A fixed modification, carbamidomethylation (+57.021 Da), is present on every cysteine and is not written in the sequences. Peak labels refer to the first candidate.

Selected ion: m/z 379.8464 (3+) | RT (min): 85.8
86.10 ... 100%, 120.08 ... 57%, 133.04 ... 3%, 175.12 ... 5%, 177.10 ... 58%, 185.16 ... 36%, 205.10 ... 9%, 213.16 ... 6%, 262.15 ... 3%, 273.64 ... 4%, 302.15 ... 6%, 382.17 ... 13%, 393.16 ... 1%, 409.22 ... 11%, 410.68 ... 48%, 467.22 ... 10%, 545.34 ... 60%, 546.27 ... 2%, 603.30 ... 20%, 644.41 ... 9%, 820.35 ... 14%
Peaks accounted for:
175.12 → y1 +R
262.15 → y2 +S
409.22 → y3 +F
546.27 → y4 +H
273.64 → y4(2+)
603.30 → y5 +G
302.15 → y5(2+)
382.17 → y6(2+) +C
820.35 → y7 +G
410.68 → y7(2+)
467.22 → y8(2+) +I
205.10 → b2 +GF
177.10 → a2
86.10 → imm. L/I
120.08 → imm. F
133.04 → imm. C(cam)
Possible identities:
  GFIGCGHFSR, tentative, 50%
  GFLGCGHFSR, tentative, 50%
Precursor neutral mass: 1136.517 Da

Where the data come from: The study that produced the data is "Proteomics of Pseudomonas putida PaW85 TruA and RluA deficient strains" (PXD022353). Species of origin: Pseudomonas putida KT2440. Sample details: strain: PaW85 (KT2440 isogenic); material: whole cells; genotype: truA deletion; medium: M9 glucose + casamino acids; time: mid-log phase. Enzyme: trypsin. Spectrometer: LTQ Orbitrap XL.